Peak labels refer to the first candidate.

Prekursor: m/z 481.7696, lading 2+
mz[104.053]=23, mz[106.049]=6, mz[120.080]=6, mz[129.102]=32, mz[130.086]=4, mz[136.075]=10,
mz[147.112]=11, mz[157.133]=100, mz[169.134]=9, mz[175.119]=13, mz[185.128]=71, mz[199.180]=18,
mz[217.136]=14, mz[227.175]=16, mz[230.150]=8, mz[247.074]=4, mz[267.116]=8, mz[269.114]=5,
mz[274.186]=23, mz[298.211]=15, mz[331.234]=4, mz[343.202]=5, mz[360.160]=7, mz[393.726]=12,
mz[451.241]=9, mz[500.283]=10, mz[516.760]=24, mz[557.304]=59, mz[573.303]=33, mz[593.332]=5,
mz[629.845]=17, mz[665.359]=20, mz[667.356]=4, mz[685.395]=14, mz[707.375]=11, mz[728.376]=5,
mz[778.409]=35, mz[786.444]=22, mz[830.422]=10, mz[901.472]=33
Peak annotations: y1 +K (147.112), y3 +LA (331.234), y5 +FD (593.332), y6 +N (707.375), y7 +A (778.409), b2 +AL (185.128), y1-H2O (129.102), y1-NH3 (130.086), a2 (157.133), imm. F (120.080)
Proposed sequence: ALANFDLAK (0.99)
Formula: C44H71N11O13
Monoisotopic mass: 961.5233 Da
Intensity explained: 38%
Backbone bonds with an ion: 5 of 8
From protein: RagB/SusD family nutrient uptake outer membrane protein (DWX27_06680, A0AAQ0LQL4)
Protein's organism: Bacteroides intestinalis
Residues whose order the peaks leave open: A1-L2, F5-D6, L7-A8
Looks chimeric with: IAILMDTKGPEVR/3 at m/z 481.60, with y1 (175.119), y2 (274.186), b3 (298.211), y4 (500.283), y5 (557.304), y6 (685.395), y7 (786.444), y8 (901.472)

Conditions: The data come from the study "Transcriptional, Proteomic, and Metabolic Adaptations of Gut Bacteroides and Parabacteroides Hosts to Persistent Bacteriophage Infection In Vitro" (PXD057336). Cleaved with trypsin. The instrument in this experiment was Orbitrap Exploris 480; ions were fragmented by HCD.